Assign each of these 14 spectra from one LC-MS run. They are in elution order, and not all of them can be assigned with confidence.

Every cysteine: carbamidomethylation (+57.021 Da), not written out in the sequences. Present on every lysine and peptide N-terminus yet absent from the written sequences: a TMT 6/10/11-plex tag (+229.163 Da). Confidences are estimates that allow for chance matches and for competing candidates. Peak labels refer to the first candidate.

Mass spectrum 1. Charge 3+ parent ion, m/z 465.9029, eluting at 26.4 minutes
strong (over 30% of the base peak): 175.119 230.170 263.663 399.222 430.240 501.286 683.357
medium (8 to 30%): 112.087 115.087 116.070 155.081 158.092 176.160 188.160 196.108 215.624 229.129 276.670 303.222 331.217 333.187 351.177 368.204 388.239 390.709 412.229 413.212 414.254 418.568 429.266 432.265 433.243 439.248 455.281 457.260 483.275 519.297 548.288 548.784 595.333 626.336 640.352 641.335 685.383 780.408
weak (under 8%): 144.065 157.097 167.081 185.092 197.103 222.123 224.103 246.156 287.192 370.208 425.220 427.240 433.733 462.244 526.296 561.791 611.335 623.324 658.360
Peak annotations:
175.119: y1 +R
246.156: y2 +A
333.187: y3 +S
430.240: y4 +P
215.624: y4²⁺
399.222: y8²⁺
331.217: b1 +T
432.265: b2 +T
158.092: y1-NH3
229.129: y2-NH3
412.229: y4-H2O
413.212: y4-NH3
626.336: y6-NH3
683.357: y7-NH3
780.408: y8-NH3
390.709: y8-NH3²⁺
433.733: y9-H3PO4²⁺
414.254: b2-H2O
501.286: b3-H3PO4
483.275: b8-H3PO4²⁺
303.222: a1
433.243: p-H3PO4³⁺
155.081: internal PG
157.097: internal PS-CO
167.081: internal PS-H2O
185.092: internal PS
368.204: internal PGGR
112.087: imm. R-NH3
230.170: intact tag
Sequence: TTS[Phospho]PGGRPSAR, confident
Chemical formula: C51[13C]4H96N18[15N]O21P; Cleavages seen: 7 of 10; Precursor neutral mass: 1394.687 Da

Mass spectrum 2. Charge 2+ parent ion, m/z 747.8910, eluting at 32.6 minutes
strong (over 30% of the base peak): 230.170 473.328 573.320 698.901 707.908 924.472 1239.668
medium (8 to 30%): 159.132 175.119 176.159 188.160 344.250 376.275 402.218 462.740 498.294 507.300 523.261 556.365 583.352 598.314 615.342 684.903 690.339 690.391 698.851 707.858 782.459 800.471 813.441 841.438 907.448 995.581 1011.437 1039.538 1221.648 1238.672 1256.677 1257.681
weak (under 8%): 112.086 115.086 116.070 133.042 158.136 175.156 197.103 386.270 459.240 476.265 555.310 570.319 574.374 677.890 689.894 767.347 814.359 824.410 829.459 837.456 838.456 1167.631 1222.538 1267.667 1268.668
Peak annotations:
376.275: y1 +K
473.328: y2 +P
402.218: b2 +GD
459.240: b3 +G
615.342: b4 +R
841.438: b6 +PE
556.365: y3-H3PO4
782.459: y5-H3PO4
995.581: y7-H3PO4
498.294: y7-H3PO4²⁺
598.314: b4-NH3
824.410: b6-NH3
924.472: b7-H3PO4
462.740: b7-H3PO4²⁺
813.441: a6
698.901: p-H3PO4²⁺
112.086: imm. R-NH3
230.170: intact tag
Sequence: GDGRPET[Phospho]PK, confident
Chemical formula: C55[13C]8H106N15[15N]2O22P; Cleavages seen: 6 of 8; Precursor neutral mass: 1493.767 Da

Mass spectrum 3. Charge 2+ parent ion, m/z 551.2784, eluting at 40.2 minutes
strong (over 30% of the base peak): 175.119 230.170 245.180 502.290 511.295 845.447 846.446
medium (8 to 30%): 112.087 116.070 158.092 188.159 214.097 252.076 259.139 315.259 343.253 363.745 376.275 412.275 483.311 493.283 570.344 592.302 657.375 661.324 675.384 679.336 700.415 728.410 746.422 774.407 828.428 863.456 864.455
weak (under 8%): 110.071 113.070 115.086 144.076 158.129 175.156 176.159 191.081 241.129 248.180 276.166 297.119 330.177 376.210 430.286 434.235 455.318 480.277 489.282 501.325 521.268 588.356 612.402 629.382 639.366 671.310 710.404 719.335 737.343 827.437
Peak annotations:
175.119: y1 +R
276.166: y2 +T
434.235: y4 +SA
521.268: y5 +S
592.302: y6 +A
343.253: b1 +I
158.092: y1-NH3
259.139: y2-NH3
330.177: y3-NH3
661.324: y7-H3PO4
412.275: b2-H3PO4
483.311: b3-H3PO4
570.344: b4-H3PO4
657.375: b5-H3PO4
737.343: b5-H2O
728.410: b6-H3PO4
315.259: a1
502.290: p-H3PO4²⁺
112.087: imm. R-NH3
230.170: intact tag
Sequence: IS[Phospho]ASSATR, fairly confident
Chemical formula: C39[13C]4H78N12[15N]O18P; Cleavages seen: 6 of 7; Precursor neutral mass: 1100.542 Da

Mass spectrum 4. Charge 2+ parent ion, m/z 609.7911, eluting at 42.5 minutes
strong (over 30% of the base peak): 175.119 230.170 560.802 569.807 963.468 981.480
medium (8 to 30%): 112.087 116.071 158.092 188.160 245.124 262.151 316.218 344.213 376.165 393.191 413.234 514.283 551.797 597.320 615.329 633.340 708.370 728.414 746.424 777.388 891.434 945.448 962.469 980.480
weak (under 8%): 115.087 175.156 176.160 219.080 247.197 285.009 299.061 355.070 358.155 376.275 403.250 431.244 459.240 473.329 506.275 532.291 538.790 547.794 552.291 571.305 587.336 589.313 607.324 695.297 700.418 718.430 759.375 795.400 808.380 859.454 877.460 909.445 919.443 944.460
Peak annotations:
175.119: y1 +R
262.151: y2 +S
393.191: y3 +M
506.275: y4 +I
607.324: y5 +T
708.370: y6 +T
344.213: b1 +N
158.092: y1-NH3
245.124: y2-NH3
376.165: y3-NH3
589.313: y5-H2O
777.388: y7-H3PO4
413.234: b2-H3PO4
514.283: b3-H3PO4
615.329: b4-H3PO4
695.297: b4-H2O
728.414: b5-H3PO4
808.380: b5-H2O
859.454: b6-H3PO4
316.218: a1
560.802: p-H3PO4²⁺
112.087: imm. R-NH3
230.170: intact tag
Sequence: NS[Phospho]TTIMSR, leaning; or NSTT[Phospho]IMSR, doubtful; or NST[Phospho]TIMSR, doubtful
Positional isomers that this scan does not fully resolve.
Precursor neutral mass: 1217.568 Da

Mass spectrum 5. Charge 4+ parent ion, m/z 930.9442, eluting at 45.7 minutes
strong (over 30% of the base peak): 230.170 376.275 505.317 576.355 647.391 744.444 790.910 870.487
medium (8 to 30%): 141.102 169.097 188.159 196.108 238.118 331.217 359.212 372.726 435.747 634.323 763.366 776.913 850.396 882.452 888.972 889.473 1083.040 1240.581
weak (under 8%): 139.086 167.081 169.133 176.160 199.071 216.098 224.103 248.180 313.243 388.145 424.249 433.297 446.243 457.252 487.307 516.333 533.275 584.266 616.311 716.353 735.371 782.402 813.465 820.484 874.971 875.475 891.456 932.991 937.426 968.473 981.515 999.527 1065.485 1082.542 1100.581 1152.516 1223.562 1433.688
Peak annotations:
376.275: y1 +K
505.317: y2 +E
576.355: y3 +A
647.391: y4 +A
744.444: y5 +P
372.726: y5²⁺
359.212: b1 +E
446.243: b2 +S
533.275: b3 +S
634.323: b4 +T
763.366: b5 +E
850.396: b6 +S
937.426: b7 +S
1065.485: b8 +Q
1152.516: b9 +S
1223.562: b10 +A
790.910: b11²⁺ +K
888.972: b13²⁺ +PV
1082.542: b17²⁺
487.307: y2-H2O
813.465: y6-H3PO4
870.487: y7-H3PO4
435.747: y7-H3PO4²⁺
999.527: y8-H3PO4
1100.581: y9-H3PO4
616.311: b4-H2O
782.402: b11-NH3²⁺
331.217: a1
735.371: a5
141.102: internal PA-CO
169.097: internal PA
216.098: internal SQ
388.145: internal SGQD
516.333: internal SAK
584.266: internal PVSGQD
230.170: intact tag
889.473: b13²⁺+i
1083.040: b17²⁺+i
Sequence: ESSTESSQSAKPVSGQDTSGNTEGS[Phospho]PAAEK, confident
Chemical formula: C140[13C]12H250N38[15N]3O64P; Cleavages seen: 18 of 29; Precursor neutral mass: 3719.748 Da

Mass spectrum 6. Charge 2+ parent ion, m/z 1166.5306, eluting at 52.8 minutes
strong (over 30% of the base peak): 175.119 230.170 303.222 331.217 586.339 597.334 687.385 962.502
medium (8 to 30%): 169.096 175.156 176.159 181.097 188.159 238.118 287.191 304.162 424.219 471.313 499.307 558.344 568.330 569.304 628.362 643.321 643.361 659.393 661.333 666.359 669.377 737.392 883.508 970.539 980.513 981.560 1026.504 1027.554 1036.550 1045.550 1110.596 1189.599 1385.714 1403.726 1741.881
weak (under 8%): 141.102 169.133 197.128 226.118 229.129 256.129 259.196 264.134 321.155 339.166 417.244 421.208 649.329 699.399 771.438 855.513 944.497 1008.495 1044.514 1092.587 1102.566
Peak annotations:
175.119: y1 +R
304.162: y2 +E
417.244: y3 +I
661.333: y5 +PM[Oxidation]
331.217: b1 +T
499.307: b3 +PA
586.339: b4 +S
687.385: b5 +T
883.508: b7 +PV
970.539: b8 +S
1027.554: b9 +G
597.334: y5-CH4SO
643.321: y5-H2O
1026.504: y9-H3PO4
568.330: b4-H2O
669.377: b5-H2O
1110.596: b10-H3PO4
303.222: a1
471.313: a3
558.344: a4
659.393: a5
855.513: a7
238.118: internal PAS-H2O
256.129: internal PAS
230.170: intact tag
Sequence: TPASTPVSGT[Phospho]PQAS[Phospho]PM[Oxidation]IER, confident
Chemical formula: C89[13C]4H157N24[15N]O38P2S; Cleavages seen: 11 of 18; Precursor neutral mass: 2331.047 Da

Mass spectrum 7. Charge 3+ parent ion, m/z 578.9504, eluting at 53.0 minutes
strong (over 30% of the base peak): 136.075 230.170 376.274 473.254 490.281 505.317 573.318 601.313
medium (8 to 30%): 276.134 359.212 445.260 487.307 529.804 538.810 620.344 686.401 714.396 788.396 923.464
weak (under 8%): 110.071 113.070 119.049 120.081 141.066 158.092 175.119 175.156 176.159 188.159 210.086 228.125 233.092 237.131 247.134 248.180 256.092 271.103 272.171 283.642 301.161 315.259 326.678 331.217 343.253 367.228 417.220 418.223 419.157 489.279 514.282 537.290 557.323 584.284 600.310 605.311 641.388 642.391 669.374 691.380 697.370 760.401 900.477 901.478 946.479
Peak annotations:
376.274: y1 +K
505.317: y2 +E
620.344: y3 +D
691.380: y4 +A
359.212: b1 +E
473.254: b2 +N
601.313: b3 +Q
714.396: b4 +I
487.307: y2-H2O
760.401: y5-H3PO4
923.464: y6-H3PO4
584.284: b3-NH3
697.370: b4-NH3
946.479: b6-H3PO4
331.217: a1
445.260: a2
573.318: a3
686.401: a4
136.075: imm. Y
230.170: intact tag
Sequence: ENQIYS[Phospho]ADEK, confident
Chemical formula: C66[13C]8H118N15[15N]2O28P; Cleavages seen: 8 of 9; Precursor neutral mass: 1733.829 Da

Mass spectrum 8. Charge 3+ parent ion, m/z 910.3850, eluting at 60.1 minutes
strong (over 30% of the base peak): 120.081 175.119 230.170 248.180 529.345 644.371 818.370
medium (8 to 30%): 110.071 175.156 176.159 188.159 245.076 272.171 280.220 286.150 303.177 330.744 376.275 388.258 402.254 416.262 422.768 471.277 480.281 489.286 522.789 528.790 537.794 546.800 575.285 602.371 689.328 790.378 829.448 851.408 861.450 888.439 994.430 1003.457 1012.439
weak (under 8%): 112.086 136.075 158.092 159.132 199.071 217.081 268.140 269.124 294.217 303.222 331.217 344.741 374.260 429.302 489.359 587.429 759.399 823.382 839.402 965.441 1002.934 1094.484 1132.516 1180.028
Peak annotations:
175.119: y1 +R
303.177: y2 +Q
416.262: y3 +L
529.345: y4 +L
644.371: y5 +D
759.399: y6 +D
888.439: y7 +E
1132.516: y9 +ED
587.429: b1 +K
294.217: b1²⁺
344.741: b2²⁺ +T
388.258: b3²⁺ +S
158.092: y1-NH3
286.150: y2-NH3
422.768: b4-H3PO4²⁺
480.281: b5-H3PO4²⁺
537.794: b6-H3PO4²⁺
112.086: imm. R-NH3
230.170: intact tag
Sequence: KTSS[Phospho]DDES[Phospho]EEDEDDLLQR, fairly confident; or KTS[Phospho]SDDES[Phospho]EEDEDDLLQR, doubtful
Positional isomers that this scan does not fully resolve.
Chemical formula: C98[13C]8H173N25[15N]2O52P2; Cleavages seen: 11 of 17; Precursor neutral mass: 2728.133 Da

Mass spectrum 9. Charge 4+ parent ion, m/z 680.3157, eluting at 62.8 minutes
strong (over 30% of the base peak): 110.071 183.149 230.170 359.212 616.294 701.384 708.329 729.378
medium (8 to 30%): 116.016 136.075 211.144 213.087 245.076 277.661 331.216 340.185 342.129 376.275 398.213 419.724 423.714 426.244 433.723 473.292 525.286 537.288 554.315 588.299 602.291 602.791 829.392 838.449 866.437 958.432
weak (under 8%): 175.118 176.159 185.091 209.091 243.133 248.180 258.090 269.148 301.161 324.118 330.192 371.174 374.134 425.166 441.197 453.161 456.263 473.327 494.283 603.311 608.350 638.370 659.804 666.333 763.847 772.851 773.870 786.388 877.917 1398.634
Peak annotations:
175.118: y1 +R
359.212: b1 +E
456.263: b2 +P
616.294: b3 +C
729.378: b4 +L
866.437: b5 +H
433.723: b5²⁺
603.311: b8²⁺ +PLE
773.870: b11²⁺ +PDE
301.161: y3-H3PO4
554.315: y5-H3PO4
277.661: y5-H3PO4²⁺
423.714: y7-H3PO4²⁺
602.291: y10-H3PO4²⁺
659.804: y11-H3PO4²⁺
708.329: y12-H3PO4²⁺
772.851: y13-H3PO4²⁺
829.392: y14-H3PO4²⁺
877.917: y15-H3PO4²⁺
331.216: a1
588.299: a3
701.384: a4
183.149: internal PL-CO
185.091: internal PD-CO
211.144: internal PL
213.087: internal PD
243.133: internal LE
245.076: internal DE
258.090: internal PC
324.118: internal EPD-H2O
340.185: internal PLE
342.129: internal EPD
371.174: internal PCL
441.197: internal PDEV
110.071: imm. H
136.075: imm. Y
230.170: intact tag
602.791: y10-H3PO4²⁺+i
Sequence: EPCLHPLEPDEVEYEPRGS[Phospho]R, confident
Chemical formula: C111[13C]4H178N30[15N]O41PS; Cleavages seen: 8 of 19; Precursor neutral mass: 2717.234 Da

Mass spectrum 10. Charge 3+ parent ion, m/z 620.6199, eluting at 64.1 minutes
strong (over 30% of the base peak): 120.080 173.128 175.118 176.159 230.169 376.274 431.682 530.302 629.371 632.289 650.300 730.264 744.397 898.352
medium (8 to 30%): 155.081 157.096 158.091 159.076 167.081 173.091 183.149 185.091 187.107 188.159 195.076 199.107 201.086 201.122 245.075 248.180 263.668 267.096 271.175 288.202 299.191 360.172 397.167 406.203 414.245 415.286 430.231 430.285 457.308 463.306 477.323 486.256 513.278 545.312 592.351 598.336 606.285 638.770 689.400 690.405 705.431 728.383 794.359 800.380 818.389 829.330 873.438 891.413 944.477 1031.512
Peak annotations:
175.118: y1 +R
288.202: y2 +L
530.302: y4 +QN
629.371: y5 +V
744.397: y6 +D
873.438: y7 +E
944.477: y8 +A
1031.512: y9 +S
397.167: b1 +S[Phospho]
730.264: b4 +MSD
829.330: b5 +V
158.091: y1-NH3
271.175: y2-NH3
513.278: y4-NH3
430.231: b2-H3PO4
632.289: b4-H3PO4
818.389: b6-H3PO4
898.352: b6-H2O
230.169: intact tag
Sequence: S[Phospho]MSDVSAEDVQNLR, fairly confident
Chemical formula: C69[13C]4H124N20[15N]O31PS; Cleavages seen: 10 of 13; Precursor neutral mass: 1858.838 Da

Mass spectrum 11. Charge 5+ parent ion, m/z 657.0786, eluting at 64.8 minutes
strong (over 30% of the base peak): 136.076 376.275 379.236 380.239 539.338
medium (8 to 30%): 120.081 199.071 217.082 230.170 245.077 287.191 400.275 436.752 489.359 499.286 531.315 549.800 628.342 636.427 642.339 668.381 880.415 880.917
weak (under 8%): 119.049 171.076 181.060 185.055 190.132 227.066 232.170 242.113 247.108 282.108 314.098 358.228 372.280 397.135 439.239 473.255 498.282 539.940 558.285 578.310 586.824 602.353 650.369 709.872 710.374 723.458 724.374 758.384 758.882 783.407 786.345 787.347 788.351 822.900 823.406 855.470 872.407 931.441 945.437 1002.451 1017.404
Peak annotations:
376.275: y1 +K
539.338: y2 +Y
668.381: y3 +E
783.407: y4 +D
287.191: b1 +G
400.275: b2 +L
531.315: b3 +M
602.353: b4 +A
436.752: b7²⁺ +GGR
549.800: b9²⁺ +PE
578.310: b10²⁺ +G
642.339: b11²⁺ +Q
650.369: y3-H2O
855.470: b7-NH3
758.384: b13-H3PO4²⁺
822.900: b14-H3PO4²⁺
880.415: b15-H3PO4²⁺
1002.451: b17-H3PO4²⁺
372.280: a2
199.071: internal DT-H2O
217.082: internal DT
227.066: internal ED-H2O
245.077: internal ED
136.076: imm. Y
230.170: intact tag
758.882: b13-H3PO4²⁺+i
823.406: b14-H3PO4²⁺+i
880.917: b15-H3PO4²⁺+i
Sequence: GLMAGGRPEGQYS[Phospho]EDEDT[Phospho]DTDEYK, tentative; or GLMAGGRPEGQYS[Phospho]EDEDTDT[Phospho]DEYK, tentative
Positional isomers that this scan does not fully resolve.
Precursor neutral mass: 3280.357 Da

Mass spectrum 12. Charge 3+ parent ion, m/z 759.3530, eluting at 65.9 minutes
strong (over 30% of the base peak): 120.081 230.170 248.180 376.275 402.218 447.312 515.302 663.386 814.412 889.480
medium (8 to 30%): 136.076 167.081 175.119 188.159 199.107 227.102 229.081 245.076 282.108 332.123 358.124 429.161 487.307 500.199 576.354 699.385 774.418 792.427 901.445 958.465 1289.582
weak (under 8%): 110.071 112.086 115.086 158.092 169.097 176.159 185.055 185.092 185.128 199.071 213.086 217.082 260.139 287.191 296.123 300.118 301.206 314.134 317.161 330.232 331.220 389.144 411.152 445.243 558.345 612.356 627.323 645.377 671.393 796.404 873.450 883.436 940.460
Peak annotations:
376.275: y1 +K
447.312: y2 +A
576.354: y3 +E
663.386: y4 +S
792.427: y5 +E
889.480: y6 +P
445.243: y6²⁺
287.191: b1 +G
402.218: b2 +D
515.302: b3 +L
612.356: b4 +P
699.385: b5 +S
814.412: b6 +D
901.445: b7 +S
958.465: b8 +G
558.345: y3-H2O
645.377: y4-H2O
774.418: y5-H2O
796.404: b6-H2O
883.436: b7-H2O
940.460: b8-H2O
1289.582: b11-H3PO4
487.307: a3
671.393: a5
873.450: a7
167.081: internal PS-H2O
185.092: internal PS
199.071: internal ES-H2O
199.107: internal PE-CO
213.086: internal DP
217.082: internal ES
227.102: internal PE
282.108: internal PSD-H2O
296.123: internal PES-H2O
300.118: internal PSD
314.134: internal PES
429.161: internal DPES
120.081: imm. F
230.170: intact tag
Sequence: GDLPSDSGFS[Phospho]DPESEAK, confident
Chemical formula: C88[13C]8H149N20[15N]2O39P; Cleavages seen: 14 of 16; Precursor neutral mass: 2275.037 Da

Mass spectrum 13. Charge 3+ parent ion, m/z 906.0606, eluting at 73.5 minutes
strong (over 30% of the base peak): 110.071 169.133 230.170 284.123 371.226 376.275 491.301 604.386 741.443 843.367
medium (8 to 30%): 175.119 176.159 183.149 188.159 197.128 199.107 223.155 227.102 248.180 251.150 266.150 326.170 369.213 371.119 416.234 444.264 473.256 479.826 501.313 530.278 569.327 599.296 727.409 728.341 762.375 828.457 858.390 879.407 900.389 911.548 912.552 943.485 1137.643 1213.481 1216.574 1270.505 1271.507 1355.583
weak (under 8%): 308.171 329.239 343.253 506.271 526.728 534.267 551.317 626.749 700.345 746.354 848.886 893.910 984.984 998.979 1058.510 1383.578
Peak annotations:
376.275: y1 +K
491.301: y2 +D
604.386: y3 +L
741.443: y4 +H
371.226: y4²⁺
911.548: y6 +GI
1137.643: y8 +PE
569.327: y8²⁺
416.234: b2 +GE
473.256: b3 +G
530.278: b4 +G
599.296: b5-H3PO4
728.341: b6-H3PO4
843.367: b7-H3PO4
900.389: p-NH3³⁺
199.107: internal PE-CO
223.155: internal IH-CO
227.102: internal PE
251.150: internal IH
284.123: internal PEG
308.171: internal GIH
534.267: internal PEGIH
110.071: imm. H
230.170: intact tag
Sequence: GEGGS[Phospho]EDGS[Phospho]EDGLPEGIHLDK, confident
Chemical formula: C101[13C]8H174N26[15N]2O48P2; Cleavages seen: 9 of 20; Precursor neutral mass: 2715.160 Da

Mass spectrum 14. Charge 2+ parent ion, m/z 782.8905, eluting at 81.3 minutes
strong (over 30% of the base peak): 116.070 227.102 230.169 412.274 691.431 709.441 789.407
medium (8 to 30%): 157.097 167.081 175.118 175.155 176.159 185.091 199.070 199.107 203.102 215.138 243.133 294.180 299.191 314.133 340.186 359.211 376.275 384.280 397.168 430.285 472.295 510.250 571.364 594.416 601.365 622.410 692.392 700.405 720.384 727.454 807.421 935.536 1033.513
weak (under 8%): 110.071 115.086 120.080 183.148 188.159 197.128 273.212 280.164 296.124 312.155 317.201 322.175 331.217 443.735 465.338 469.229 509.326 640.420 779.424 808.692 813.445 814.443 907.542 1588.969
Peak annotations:
116.070: y1 +P
203.102: y2 +S
397.168: b1 +S[Phospho]
510.250: b2 +L
720.384: b4 +PL
807.421: b5 +S
1033.513: b7 +PE
185.091: y2-H2O
412.274: b2-H3PO4
509.326: b3-H3PO4
622.410: b4-H3PO4
709.441: b5-H3PO4
789.407: b5-H2O
935.536: b7-H3PO4
692.392: a4
779.424: a5
199.107: internal PE-CO
215.138: internal EL-CO
227.102: internal PE
243.133: internal EL
296.124: internal SPE-H2O
314.133: internal SPE
322.175: internal PEL-H2O
340.186: internal PEL
469.229: internal PELE
230.169: intact tag
Sequence: S[Phospho]LPLSPELESSP, confident
Chemical formula: C63[13C]4H111N13[15N]O26P; Cleavages seen: 7 of 11; Precursor neutral mass: 1563.766 Da

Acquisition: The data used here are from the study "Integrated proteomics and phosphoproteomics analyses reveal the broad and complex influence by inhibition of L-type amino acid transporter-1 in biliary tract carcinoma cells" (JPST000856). The sample was sourced from Homo sapiens. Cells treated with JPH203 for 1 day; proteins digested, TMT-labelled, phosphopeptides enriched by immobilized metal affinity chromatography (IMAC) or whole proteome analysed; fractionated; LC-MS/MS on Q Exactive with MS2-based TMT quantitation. Cleaved with trypsin. These spectra were measured on Q Exactive.